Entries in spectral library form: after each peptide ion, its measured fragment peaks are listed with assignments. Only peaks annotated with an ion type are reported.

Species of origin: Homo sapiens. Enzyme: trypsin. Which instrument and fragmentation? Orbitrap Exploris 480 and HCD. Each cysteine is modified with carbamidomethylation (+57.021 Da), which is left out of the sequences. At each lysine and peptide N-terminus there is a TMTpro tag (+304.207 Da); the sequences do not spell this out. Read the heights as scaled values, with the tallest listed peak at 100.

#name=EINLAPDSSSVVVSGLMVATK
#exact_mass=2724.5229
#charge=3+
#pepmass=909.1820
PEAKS
1) m/z=171.1487 I=2 ann=VV-CO internal
2) m/z=187.1071 I=2 ann=SV internal
3) m/z=199.1434 I=1 ann=VV internal
4) m/z=213.0863 I=4 ann=PD internal
5) m/z=258.1440 I=2 ann=SGL internal
6) m/z=282.1076 I=2 ann=PDS-H2O internal
7) m/z=286.1751 I=1 ann=SVV internal
8) m/z=300.1181 I=8 ann=PDS internal
9) m/z=305.2134 I=3 ann=cleaved tag
10) m/z=387.1500 I=2 ann=PDSS internal
11) m/z=434.2557 I=3 ann=b1
12) m/z=451.3186 I=20 ann=y1
13) m/z=547.3394 I=3 ann=b2
14) m/z=552.3661 I=25 ann=y2
15) m/z=573.2504 I=2 ann=PDSSSV internal
16) m/z=605.3928 I=3 ann=y3-H2O
17) m/z=623.4029 I=28 ann=y3
18) m/z=661.3823 I=8 ann=b3
19) m/z=704.4602 I=2 ann=y4-H2O
20) m/z=722.4713 I=17 ann=y4
21) m/z=746.4711 I=2 ann=a4
22) m/z=774.4658 I=17 ann=b4
23) m/z=817.5080 I=2 ann=a5
24) m/z=845.5023 I=100 ann=b5
25) m/z=853.5107 I=12 ann=y5
26) m/z=966.5944 I=3 ann=y6
27) m/z=1023.6165 I=6 ann=y7
28) m/z=1057.5824 I=3 ann=b7
29) m/z=1110.6490 I=6 ann=y8
30) m/z=1144.6139 I=2 ann=b8
31) m/z=1209.7163 I=3 ann=y9
32) m/z=1231.6458 I=2 ann=b9
33) m/z=1300.6681 I=6 ann=b10-H2O
34) m/z=1308.7836 I=1 ann=y10
35) m/z=1318.6780 I=3 ann=b10
36) m/z=1399.7366 I=2 ann=b11-H2O
37) m/z=1417.7460 I=4 ann=b11
38) m/z=1516.8141 I=3 ann=b12
Chance of being right: 0.99

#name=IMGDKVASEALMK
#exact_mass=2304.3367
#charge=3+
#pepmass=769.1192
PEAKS
1) m/z=305.2139 I=80 ann=cleaved tag
2) m/z=390.3026 I=17 ann=a1
3) m/z=418.2981 I=39 ann=b1
4) m/z=451.3191 I=100 ann=y1
5) m/z=549.3403 I=17 ann=b2
6) m/z=582.3578 I=22 ann=y2
7) m/z=626.8802 I=9 ann=b6(2+)
8) m/z=662.4019 I=15 ann=b7(2+)
9) m/z=695.4446 I=15 ann=y3
10) m/z=721.3870 I=26 ann=b4
11) m/z=766.4802 I=24 ann=y4
12) m/z=792.9850 I=13 ann=y9(2+)
13) m/z=805.9567 I=37 ann=b10(2+)
14) m/z=862.4965 I=12 ann=b11(2+)
15) m/z=895.5228 I=10 ann=y5
16) m/z=982.5562 I=20 ann=y6
17) m/z=1053.5917 I=25 ann=y7
Chance of being right: 0.99

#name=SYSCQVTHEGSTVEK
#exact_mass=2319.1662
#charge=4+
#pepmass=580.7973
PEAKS
1) m/z=110.0710 I=36 ann=imm(H)
2) m/z=226.1631 I=9 ann=y1(2+)
3) m/z=281.6790 I=20 ann=y2-H2O(2+)
4) m/z=305.2138 I=34 ann=cleaved tag
5) m/z=368.1555 I=7 ann=THE internal
6) m/z=451.3190 I=100 ann=y1
7) m/z=555.3085 I=75 ann=b2
8) m/z=562.3506 I=26 ann=y2-H2O
9) m/z=624.3301 I=10 ann=b3-H2O
10) m/z=634.3042 I=7 ann=b8(2+)
11) m/z=634.8075 I=9 ann=b8(2+) iso1
12) m/z=642.3402 I=20 ann=b3
13) m/z=679.4288 I=16 ann=y3
14) m/z=698.8266 I=9 ann=b9(2+)
15) m/z=1029.4956 I=7 ann=b6
16) m/z=1130.5428 I=7 ann=b7
Chance of being right: 0.99